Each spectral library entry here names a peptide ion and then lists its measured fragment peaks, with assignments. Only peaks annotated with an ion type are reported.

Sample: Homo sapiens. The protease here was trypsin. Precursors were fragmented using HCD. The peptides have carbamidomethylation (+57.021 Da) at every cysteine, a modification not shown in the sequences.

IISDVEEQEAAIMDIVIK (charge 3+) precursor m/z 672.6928
- 147.113/16% (y1+)
- 157.134/14% (internal-AI-CO)
- 185.128/10% (internal-AI)
- 199.180/99% (a2+)
- 201.123/9% (internal-IS)
- 227.175/54% (b2+)
- 229.118/17% (internal-VE)
- 240.098/20% (internal-EQ-H2O)
- 241.082/21% (internal-EE-H2O)
- 258.108/35% (internal-EQ)
- 259.093/11% (internal-EE)
- 260.197/21% (y2+)
- 302.134/18% (internal-SDV)
- 328.187/12% (internal-DIV)
- 359.265/18% (y3+)
- 360.159/30% (internal-IMD)
- 369.140/20% (internal-EEQ-H2O)
- 387.151/17% (internal-EEQ)
- 415.219/19% (internal-ISDV)
- 429.235/18% (b4+)
- 459.228/25% (internal-MDIV)
- 472.350/17% (y4+)
- 473.244/11% (internal-IMDI)
- 500.309/11% (a5+)
- 516.194/10% (internal-EEQE)
- 528.303/31% (b5+)
- 587.376/32% (y5+)
- 657.345/32% (b6+)
- 718.417/100% (y6+)
- 786.387/22% (b7+)
- 831.501/67% (y7+)
- 902.538/70% (y8+)
- 914.447/31% (b8+)
- 973.576/41% (y9+)
- 1043.489/35% (b9+)
- 1102.618/21% (y10+)
- 1114.526/15% (b10+)
- 1185.566/15% (b11+)
How sure: 0.99

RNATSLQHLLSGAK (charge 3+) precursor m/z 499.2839
- 110.072/100% (H immonium)
- 129.103/52% (y1-H2O+)
- 130.087/38% (y1-NH3+)
- 147.113/47% (y1+)
- 201.124/5% (y2-NH3+)
- 218.151/9% (y2+)
- 223.156/9% (internal-HL-CO)
- 251.151/18% (internal-HL)
- 258.145/13% (y3-NH3+)
- 275.172/12% (y3+)
- 329.181/6% (internal-SLQ)
- 362.205/29% (y4+)
- 371.230/5% (internal-LLSG)
- 425.224/5% (b4-H2O+)
- 443.233/5% (b4+)
- 475.289/46% (y5+)
- 502.276/6% (b9-H2O++)
- 512.258/20% (b5-H2O+)
- 530.269/55% (b5+)
- 588.373/43% (y6+)
- 615.359/23% (a6+)
- 643.353/48% (b6+)
- 707.414/3% (y7-H2O+)
- 725.432/39% (y7+)
- 743.418/20% (a7+)
- 754.387/6% (b7-NH3+)
- 771.412/94% (b7+)
- 836.465/8% (y8-NH3+)
- 853.489/8% (y8+)
- 908.476/7% (b8+)
How sure: 0.99